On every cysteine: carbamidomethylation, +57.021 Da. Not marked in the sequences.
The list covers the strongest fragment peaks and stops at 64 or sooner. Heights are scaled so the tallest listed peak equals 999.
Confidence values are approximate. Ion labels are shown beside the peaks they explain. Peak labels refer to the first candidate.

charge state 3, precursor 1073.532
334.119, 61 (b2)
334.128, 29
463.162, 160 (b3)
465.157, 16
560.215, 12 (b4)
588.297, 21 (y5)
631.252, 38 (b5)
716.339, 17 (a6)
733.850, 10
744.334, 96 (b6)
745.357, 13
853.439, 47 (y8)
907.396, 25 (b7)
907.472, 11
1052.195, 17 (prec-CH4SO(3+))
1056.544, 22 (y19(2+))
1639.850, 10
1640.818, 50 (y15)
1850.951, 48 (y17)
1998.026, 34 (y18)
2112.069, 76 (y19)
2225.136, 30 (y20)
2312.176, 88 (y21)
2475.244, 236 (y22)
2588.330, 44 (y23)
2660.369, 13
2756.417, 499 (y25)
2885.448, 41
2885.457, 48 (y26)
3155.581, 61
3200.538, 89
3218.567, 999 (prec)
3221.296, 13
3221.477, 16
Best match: M[Oxidation]WEPAIYSLNFPLPAAYQEKPPAPTNEK
Confidence in the match: 90%
Cleavages seen: 13 of 27; Precursor neutral mass: 3217.574 Da

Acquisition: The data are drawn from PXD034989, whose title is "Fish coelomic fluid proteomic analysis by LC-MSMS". Enzyme used for proteolysis: trypsin. The instrument used was timsTOF Pro.